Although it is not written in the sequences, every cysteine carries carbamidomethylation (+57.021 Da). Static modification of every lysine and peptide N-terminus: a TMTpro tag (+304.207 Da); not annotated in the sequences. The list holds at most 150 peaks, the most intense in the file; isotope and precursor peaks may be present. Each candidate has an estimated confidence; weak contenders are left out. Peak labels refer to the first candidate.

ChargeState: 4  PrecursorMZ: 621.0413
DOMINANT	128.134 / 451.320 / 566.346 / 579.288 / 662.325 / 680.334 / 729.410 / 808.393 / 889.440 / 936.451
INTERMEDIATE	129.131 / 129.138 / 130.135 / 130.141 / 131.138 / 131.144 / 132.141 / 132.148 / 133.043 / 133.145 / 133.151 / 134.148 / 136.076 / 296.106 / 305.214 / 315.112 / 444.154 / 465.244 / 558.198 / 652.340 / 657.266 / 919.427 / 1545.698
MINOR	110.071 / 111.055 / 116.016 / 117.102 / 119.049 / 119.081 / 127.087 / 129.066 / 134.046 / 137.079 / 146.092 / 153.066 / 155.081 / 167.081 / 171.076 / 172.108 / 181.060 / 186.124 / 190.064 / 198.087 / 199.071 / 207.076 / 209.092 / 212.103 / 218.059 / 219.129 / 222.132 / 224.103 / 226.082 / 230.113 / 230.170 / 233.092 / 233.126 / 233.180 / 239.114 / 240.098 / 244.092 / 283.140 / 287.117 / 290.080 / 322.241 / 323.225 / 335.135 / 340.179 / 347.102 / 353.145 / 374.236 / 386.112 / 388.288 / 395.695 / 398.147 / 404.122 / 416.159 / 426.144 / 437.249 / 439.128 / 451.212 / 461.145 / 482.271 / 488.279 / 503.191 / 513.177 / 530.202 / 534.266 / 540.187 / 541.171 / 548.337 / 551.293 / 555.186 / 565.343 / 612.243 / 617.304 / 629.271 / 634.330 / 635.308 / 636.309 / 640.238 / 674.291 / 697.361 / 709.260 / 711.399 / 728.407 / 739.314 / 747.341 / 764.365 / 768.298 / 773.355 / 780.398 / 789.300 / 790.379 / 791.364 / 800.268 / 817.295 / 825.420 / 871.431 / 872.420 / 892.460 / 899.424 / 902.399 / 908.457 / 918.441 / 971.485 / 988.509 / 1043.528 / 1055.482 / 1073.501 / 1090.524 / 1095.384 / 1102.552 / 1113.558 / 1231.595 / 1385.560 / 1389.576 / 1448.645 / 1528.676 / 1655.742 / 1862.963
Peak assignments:
566.346: y2
936.451: b5
729.410: y3
680.334: b3
889.440: y4
808.393: b4
451.320: y1
579.288: b2
662.325: b3-H2O
128.134: reporter
133.145: reporter
136.076: Y immonium
133.151: reporter
130.141: reporter
134.148: reporter
465.244: b1
133.043: C(cam) immonium
129.138: reporter
129.131: reporter
558.198: internal-PGCEN
131.144: reporter
130.135: reporter
132.148: reporter
657.266: internal-PGCENV
444.154: internal-PGCE
315.112: internal-PGC
1545.698: y10
305.214: tag ion
131.138: reporter
919.427: b5-NH3
652.340: a3
132.141: reporter
908.457: a5
791.364: b4-NH3
780.398: a4
988.509: y5
790.379: b4-H2O
404.122: internal-CEN
1102.552: y6
1655.742: y11-H2O
290.080: internal-CE
218.059: internal-GC
155.081: internal-PG
551.293: a2
437.249: a1
1073.501: b7-NH3
230.113: internal-TQ
137.079: Y immonium iso1
871.431: y4-H2O
439.128: internal-CYD
347.102: internal-GCE
872.420: y4-NH3
283.140: internal-QPG
212.103: internal-TQ-H2O
451.212: y12++++
461.145: internal-GCEN
1090.524: b7
918.441: b5-H2O
1528.676: y10-NH3
226.082: internal-EN-H2O
244.092: internal-EN
503.191: internal-CENV
711.399: y3-H2O
1231.595: y7
548.337: y2-H2O
773.355: y10++
386.112: internal-CEN-H2O
971.485: y5-NH3
127.087: internal-PG-CO
190.064: internal-GC-CO
1448.645: y9
134.046: C(cam) immonium iso1
Sequences that fit:
- CNTQQPGCENVCYDK (99%)
Mods: only the fixed ones; Theoretical neutral mass: 2480.1380 Da; Error: -0.8 ppm; Matched intensity: 81%; Cleavages seen: 14 of 14; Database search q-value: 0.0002; From protein: Gap junction alpha-1 protein (Gja1, P08050); Species: Rattus norvegicus; Residues whose order the peaks leave open: none

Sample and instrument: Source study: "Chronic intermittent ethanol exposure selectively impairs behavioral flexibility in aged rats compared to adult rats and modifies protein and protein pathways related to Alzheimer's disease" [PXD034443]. The origin of the sample is Rattus norvegicus. Experimental condition: material: hippocampus; time: aged (70 weeks old at start); tmt mix: ethanol gavage and water gavage rats; fraction: 17. Digestion of the proteins employed trypsin. The measurements were made on Q Exactive HF.